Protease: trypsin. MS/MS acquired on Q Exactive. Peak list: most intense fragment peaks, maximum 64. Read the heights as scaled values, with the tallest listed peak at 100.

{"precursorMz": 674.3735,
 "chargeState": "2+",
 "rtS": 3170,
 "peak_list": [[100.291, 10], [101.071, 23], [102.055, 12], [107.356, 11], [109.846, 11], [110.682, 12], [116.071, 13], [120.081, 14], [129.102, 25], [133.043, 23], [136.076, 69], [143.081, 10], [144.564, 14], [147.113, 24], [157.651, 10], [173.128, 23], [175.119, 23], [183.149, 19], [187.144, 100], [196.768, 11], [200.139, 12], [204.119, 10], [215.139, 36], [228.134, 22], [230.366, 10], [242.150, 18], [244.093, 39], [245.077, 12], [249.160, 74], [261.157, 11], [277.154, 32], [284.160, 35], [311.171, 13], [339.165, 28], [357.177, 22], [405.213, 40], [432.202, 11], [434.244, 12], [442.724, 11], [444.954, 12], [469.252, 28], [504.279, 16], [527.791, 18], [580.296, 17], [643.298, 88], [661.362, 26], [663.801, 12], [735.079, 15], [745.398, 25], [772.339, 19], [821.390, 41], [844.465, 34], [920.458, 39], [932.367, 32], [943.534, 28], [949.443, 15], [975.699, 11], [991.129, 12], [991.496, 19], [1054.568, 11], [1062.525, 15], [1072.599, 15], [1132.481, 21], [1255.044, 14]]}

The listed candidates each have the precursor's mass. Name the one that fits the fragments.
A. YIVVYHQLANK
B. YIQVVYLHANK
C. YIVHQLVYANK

Result: B, YIQVVYLHANK. Count of matched b and y ions: 3 for A, 9 for B and 3 for C.

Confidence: very high
Marked peaks: immonium Q 101.071, y1-H2O 129.102, immonium Y 136.076, y1 147.113, a2 249.160, y2 261.157, b2 277.154, b3 405.213, y4 469.252, b4 504.279, y9-NH3 2+ 527.791, y6 745.398, y7 844.465, y8 943.534, y9-NH3 1054.568